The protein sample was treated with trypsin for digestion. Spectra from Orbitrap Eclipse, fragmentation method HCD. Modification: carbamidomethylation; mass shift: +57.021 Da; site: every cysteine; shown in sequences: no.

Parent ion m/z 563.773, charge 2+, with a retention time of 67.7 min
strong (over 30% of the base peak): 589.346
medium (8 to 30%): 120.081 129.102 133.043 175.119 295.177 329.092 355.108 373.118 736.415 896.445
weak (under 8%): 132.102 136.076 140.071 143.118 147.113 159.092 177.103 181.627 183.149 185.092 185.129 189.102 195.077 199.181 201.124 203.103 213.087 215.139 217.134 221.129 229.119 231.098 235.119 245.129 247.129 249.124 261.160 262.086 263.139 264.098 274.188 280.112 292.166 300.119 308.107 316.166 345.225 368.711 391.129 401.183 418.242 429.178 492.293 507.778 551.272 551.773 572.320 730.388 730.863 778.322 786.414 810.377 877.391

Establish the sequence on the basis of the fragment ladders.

Precursor m/z = 563.773, charge = 2+, neutral mass = 1125.531 Da.

y ions in order from the C-terminus, measured from water plus a proton (19.018):
y1 175.119: +156.101 = R
y2 274.188: +99.069 = V
y3 345.225: +71.037 = A
y4 492.293: +147.068 = F
y5 589.346: +97.053 = P
y6 736.415: +147.069 = F
y7 896.445: +160.030 = C(+57.02)
Mass difference, last y ion to MH+: 230.09 = a mass that would fit E + T, or M + V

The b series goes from the N-terminus, and its starting value is a proton (1.007):
b2 231.098: +230.091 = a mass that would fit E + T, or M + V
b3 391.129: +160.031 = C(+57.02)

Reading, N- to C-terminus: {230.091}CFPFAVR (unresolved stretches are given as masses).

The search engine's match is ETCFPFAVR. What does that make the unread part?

Gap 230.091 -> ET (230.090)
Total: 1125.528 Da calculated, 1125.531 Da from the precursor.

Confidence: high, 99%
Assignments: {"F immonium": 120.081, "C(cam) immonium": 133.043, "y1": 175.119, "a2": 203.103, "b2-H2O": 213.087, "int FP-CO": 217.134, "b2": 231.098, "int FP": 245.129, "int TC": 262.086, "y2": 274.188, "int CF-CO": 280.112, "y5++": 295.177, "int CF": 308.107, "int PFA": 316.166, "y3": 345.225, "y6++": 368.711, "b3-H2O": 373.118, "b3": 391.129, "y4": 492.293, "y5-NH3": 572.320, "y5": 589.346, "y6": 736.415, "y7": 896.445}